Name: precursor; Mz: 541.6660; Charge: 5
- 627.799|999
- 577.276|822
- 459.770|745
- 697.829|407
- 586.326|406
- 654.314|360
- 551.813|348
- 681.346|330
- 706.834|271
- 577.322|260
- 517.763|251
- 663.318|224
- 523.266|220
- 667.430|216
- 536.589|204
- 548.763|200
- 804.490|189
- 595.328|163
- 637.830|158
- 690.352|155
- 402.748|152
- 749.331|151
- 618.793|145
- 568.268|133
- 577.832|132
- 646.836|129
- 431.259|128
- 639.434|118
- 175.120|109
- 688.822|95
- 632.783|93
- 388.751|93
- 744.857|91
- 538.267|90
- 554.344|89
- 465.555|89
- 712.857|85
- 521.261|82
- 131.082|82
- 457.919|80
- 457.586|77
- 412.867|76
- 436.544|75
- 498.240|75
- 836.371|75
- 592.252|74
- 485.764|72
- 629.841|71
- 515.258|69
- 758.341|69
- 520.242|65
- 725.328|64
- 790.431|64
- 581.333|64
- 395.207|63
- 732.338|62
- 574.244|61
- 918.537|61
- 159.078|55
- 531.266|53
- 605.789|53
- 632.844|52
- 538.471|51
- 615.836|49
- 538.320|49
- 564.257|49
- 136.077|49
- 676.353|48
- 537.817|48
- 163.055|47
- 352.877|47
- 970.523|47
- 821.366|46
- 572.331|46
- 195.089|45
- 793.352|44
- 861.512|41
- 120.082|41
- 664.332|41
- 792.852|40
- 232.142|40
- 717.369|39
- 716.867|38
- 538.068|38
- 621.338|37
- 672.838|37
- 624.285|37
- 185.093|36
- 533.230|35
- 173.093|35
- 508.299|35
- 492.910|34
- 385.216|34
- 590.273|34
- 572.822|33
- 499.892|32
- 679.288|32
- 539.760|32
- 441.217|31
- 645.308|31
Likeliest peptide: RVLGQLHGGPSSCSATGTNRSDQYGR
Chance of being right: 99%
Mods: none | Formula: C109H178N40O39S | Error: +1.5 ppm | Backbone bonds with an ion: 20 of 25 | Species: Achromobacter lyticus | Precursor neutral mass: 2703.294 Da
Peak annotations: 120.08: b2-NH3 2+; 131.08: int(SA-CO); 136.08: Y immonium; 159.08: int(SA); 173.09: int(AT); 175.12: y1; 185.09: int(PS); 195.09: int(HG); 232.14: y2; 395.21: y3; 402.75: b7 2+; 431.26: b8 2+; 441.22: y7 2+; 459.77: b9 2+; 498.24: y8 2+; 508.30: b10 2+; 523.27: y4; 538.07: parent-H2O 5+; 538.27: parent-NH3 5+; 538.47: parent-NH3 5+ M+1; 539.76: y9-H2O 2+; 548.76: y9 2+; 551.81: b11 2+; 554.34: b5; 568.27: y10-H2O 2+; 577.28: y10 2+; 586.33: b12-H2O 2+; 595.33: b12 2+; 618.79: y11-H2O 2+; 627.80: y11 2+; 637.83: b13-H2O 2+; 639.43: a6; 646.84: b13 2+; 654.31: y12-H2O 2+; 663.32: y12 2+; 667.43: b6; 681.35: b14-H2O 2+; 690.35: b14 2+; 697.83: y13-H2O 2+; 706.83: y13 2+; 716.87: b15-H2O 2+; 717.37: b15-H2O 2+ M+1; 725.33: y6; 749.33: y14-H2O 2+; 758.34: y14 2+; 792.85: y15-H2O 2+; 793.35: y15-H2O 2+ M+1; 804.49: b7; 836.37: y16-H2O 2+; 861.51: b8; 918.54: b9

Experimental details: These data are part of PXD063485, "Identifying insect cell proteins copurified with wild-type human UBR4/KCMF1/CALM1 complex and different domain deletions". Biological source: Trichoplusia ni. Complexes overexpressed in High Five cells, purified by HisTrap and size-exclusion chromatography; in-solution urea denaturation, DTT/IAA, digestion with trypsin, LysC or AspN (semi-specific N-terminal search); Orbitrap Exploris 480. Sample conditions: strain: High Five cells; material: purified recombinant human UBR4/KCMF1/CALM1 complex with copurified insect proteins; extract: HisTrap affinity and size-exclusion purification. The enzyme used for digestion was trypsin. Acquisition: HCD on Orbitrap Exploris 480.